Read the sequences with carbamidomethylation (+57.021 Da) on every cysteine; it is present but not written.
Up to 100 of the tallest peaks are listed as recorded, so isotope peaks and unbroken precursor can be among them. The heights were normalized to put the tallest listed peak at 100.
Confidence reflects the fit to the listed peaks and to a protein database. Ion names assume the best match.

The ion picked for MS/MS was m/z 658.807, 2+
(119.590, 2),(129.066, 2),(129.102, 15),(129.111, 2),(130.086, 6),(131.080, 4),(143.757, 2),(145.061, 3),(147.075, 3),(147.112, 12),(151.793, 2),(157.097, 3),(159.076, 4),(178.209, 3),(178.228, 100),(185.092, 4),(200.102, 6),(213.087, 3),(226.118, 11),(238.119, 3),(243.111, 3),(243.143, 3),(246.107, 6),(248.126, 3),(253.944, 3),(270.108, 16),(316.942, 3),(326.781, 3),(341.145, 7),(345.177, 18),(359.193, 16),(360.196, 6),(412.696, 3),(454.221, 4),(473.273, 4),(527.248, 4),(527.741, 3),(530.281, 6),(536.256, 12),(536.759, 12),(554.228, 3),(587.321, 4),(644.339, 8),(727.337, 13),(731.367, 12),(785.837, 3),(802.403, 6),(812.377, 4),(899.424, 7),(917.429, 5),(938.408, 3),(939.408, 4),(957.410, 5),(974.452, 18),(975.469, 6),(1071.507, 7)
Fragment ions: 345.177 = y3 | 974.452 = y10 | 270.108 = PGD internal | 731.367 = y7 | 536.256 = y11^2 | 536.759 = y11^2+i | 644.339 = y6 | 899.424 = y9-H2O | 1071.507 = y11 | 341.145 = PGDA internal | 802.403 = y8 | 246.107 = b3 | 917.429 = y9 | 957.410 = y10-NH3 | 473.273 = y4 | 527.248 = y11-H2O^2 | 587.321 = y5 | 145.061 = b2 | 527.741 = y11-NH3^2 | 248.126 = y2
Peptide: SGTPGDASGNKPQT
Match confidence: 99%
PTMs: none
Elemental formula: C52H85N17O23
Bond coverage: 11 of 13
Residues the ladder does not order: S1-G2, Q13-T14

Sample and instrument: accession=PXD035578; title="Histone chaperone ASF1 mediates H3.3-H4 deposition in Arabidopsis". The origin of the sample is Arabidopsis thaliana. Sample details: strain: Col-0; method: IP-MS, 140 min gradient, Orbitrap. The protease used was trypsin. Fragmentation technique: HCD.